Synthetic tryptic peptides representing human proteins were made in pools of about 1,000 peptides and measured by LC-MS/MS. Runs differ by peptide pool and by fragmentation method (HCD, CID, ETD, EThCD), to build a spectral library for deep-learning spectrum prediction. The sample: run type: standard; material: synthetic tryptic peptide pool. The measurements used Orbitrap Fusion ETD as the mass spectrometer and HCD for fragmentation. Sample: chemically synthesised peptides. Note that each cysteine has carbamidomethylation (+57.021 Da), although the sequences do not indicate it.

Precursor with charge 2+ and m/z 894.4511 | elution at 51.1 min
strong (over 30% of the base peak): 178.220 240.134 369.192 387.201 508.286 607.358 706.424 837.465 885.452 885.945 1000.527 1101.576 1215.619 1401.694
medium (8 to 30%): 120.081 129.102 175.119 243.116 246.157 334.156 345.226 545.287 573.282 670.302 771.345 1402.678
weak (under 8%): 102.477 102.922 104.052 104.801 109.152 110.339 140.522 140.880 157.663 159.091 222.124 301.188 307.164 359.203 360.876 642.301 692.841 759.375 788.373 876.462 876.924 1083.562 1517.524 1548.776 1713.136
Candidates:
1) (pyro)-QKFWNTYMVVYVAR	secure
PTMs: cyclisation to pyroglutamate on the N-terminus; Calculated monoisotopic mass: 1786.8865 Da; Explained intensity: 87%; Observed mass: 1786.888 Da; Residues the ladder does not order: Q1-K2
Fragment matches: 175.12 is y1, 246.16 is y2, 345.23 is y3, 508.29 is y4, 607.36 is y5, 706.42 is y6, 837.47 is y7, 1000.53 is y8, 1101.58 is y9, 1215.62 is y10, 1401.69 is y11, 1548.78 is y12, 240.13 is b2, 387.20 is b3, 573.28 is b4, 788.37 is b6, 1083.56 is y9-H2O, 692.84 is y11-NH3 2+, 222.12 is b2-H2O, 369.19 is b3-H2O, 670.30 is b5-NH3, 771.35 is b6-NH3, 359.20 is a3, 545.29 is a4, 885.45 is prec-H2O 2+, 885.95 is prec-NH3 2+, 334.16 is int. FW, 104.05 is Imm-M, 120.08 is Imm-F, 159.09 is Imm-W, 1402.68 is y11 M+1